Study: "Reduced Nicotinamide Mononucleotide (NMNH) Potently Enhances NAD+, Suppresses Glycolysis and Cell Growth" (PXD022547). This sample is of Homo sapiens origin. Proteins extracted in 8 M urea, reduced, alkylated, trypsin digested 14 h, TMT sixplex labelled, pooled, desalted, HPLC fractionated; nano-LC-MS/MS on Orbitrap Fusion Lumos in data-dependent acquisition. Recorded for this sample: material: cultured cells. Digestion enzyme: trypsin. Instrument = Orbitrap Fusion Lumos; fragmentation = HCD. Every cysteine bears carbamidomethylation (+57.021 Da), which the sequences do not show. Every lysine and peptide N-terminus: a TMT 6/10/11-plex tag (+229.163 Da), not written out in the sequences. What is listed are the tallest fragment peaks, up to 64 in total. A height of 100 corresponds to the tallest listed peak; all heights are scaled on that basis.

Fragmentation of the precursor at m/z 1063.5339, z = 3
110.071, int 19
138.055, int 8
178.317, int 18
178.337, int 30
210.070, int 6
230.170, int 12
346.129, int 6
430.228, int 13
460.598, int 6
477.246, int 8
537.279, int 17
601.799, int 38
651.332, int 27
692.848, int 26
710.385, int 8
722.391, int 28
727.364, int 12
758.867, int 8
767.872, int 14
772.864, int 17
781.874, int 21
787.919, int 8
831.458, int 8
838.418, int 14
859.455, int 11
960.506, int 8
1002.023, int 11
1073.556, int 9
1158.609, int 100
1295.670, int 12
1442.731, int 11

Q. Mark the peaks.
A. 1158.609 = y11, 601.799 = b8++, 722.391 = b4, 651.332 = b9++, 692.848 = b10-H2O++, 781.874 = b11++, 110.071 = H immonium, 537.279 = b7++, 772.864 = b11-H2O++, 838.418 = b12++, 430.228 = b5++, 1295.670 = y12, 230.170 = whole tag, 1442.731 = y13, 859.455 = b5, 1073.556 = b7, 831.458 = y8, 477.246 = y5, 960.506 = y9

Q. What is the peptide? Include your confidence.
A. TLYDHVDEVTCLAFHPTEQILASGSR (99%)

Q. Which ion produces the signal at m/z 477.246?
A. m/z 477.246, ion y5, the last 5 residues (ASGSR), charge 1+.